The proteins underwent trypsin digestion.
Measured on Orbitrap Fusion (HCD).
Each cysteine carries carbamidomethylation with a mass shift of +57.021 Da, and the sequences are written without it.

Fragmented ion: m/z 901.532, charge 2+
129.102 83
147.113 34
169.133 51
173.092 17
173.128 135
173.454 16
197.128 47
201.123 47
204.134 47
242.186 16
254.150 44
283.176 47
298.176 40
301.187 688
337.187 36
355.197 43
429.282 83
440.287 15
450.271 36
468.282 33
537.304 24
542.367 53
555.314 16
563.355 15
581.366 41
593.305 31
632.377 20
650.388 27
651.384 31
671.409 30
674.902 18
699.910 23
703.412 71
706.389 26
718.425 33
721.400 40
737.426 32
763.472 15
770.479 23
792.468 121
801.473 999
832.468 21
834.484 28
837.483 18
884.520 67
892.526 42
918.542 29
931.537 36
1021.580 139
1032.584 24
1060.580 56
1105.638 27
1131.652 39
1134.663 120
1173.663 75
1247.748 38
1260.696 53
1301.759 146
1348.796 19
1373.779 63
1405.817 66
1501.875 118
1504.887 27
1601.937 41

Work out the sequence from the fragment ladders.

The precursor ion at m/z 901.532 carries charge 2+, so its neutral mass is 1801.049 Da.

y series | from C-terminus | start H2O + H+ (19.018):
y1 147.113: +128.095 = K
y2 204.134: +57.021 = G
y3 301.187: +97.053 = P
y4 429.282: +128.095 = K
y5 542.367: +113.085 = L/I
y6 671.409: +129.042 = E
y7 770.479: +99.070 = V
y8 884.520: +114.041 = N
y9 1021.580: +137.060 = H
y10 1134.663: +113.083 = L/I
y11 1247.748: +113.085 = L/I
y12 1348.796: +101.048 = T
y13 1405.817: +57.021 = G
y14 1504.887: +99.070 = V
y15 1601.937: +97.050 = P
Subtracting the last y ion from MH+: 200.12 = a gap that could be L/I + S, or T + V

From a start of one proton (1.007), the b ions read from the N-terminal end:
b2 201.123: +200.116 = a gap that could be L/I + S, or T + V
b3 298.176: +97.053 = P
b ion 555.314: +257.138 = a gap that could be E + K, or R + T
b ion 918.542: +363.228 = a stretch that the mass alone does not identify
b ion 1032.584: +114.042 = N
b ion 1131.652: +99.068 = V
b ion 1260.696: +129.044 = E
b ion 1373.779: +113.083 = L/I
b ion 1501.875: +128.096 = K
What is left from the last b ion to MH+ less water: 282.17 = a stretch that the mass alone does not identify

Together the steps give <gap 200.116>PVGTLLHNVELKPGK, with each open stretch written as its mass. L is written for L/I.

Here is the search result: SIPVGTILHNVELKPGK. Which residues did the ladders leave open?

SI weighs 200.116, for the gap of 200.116.
Its calculated mass is 1801.046 Da, and the precursor gives 1801.049.

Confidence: 0.99
Assignments: 129.102 [y1-H2O], 147.113 [y1], 169.133 [int. PV-CO], 173.128 [a2], 197.128 [int. PV], 201.123 [b2], 204.134 [y2], 242.186 [int. LK], 254.150 [int. PVG], 283.176 [y3-H2O], 298.176 [b3], 301.187 [y3], 355.197 [int. PVGT], 429.282 [y4], 468.282 [int. ELKP], 537.304 [b6-H2O], 542.367 [y5], 555.314 [b6], 581.366 [int. PVGTIL], 650.388 [b7-H2O], 671.409 [y6], 674.902 [y12++], 703.412 [y13++], 763.472 [b8-H2O], 770.479 [y7], 792.468 [y15-H2O++], 801.473 [y15++], 884.520 [y8], 892.526 [precursor-H2O++], 918.542 [b9], 1021.580 [y9], 1032.584 [b10], 1131.652 [b11], 1134.663 [y10], 1247.748 [y11], 1260.696 [b12], 1348.796 [y12], 1373.779 [b13], 1405.817 [y13], 1501.875 [b14], 1504.887 [y14], 1601.937 [y15]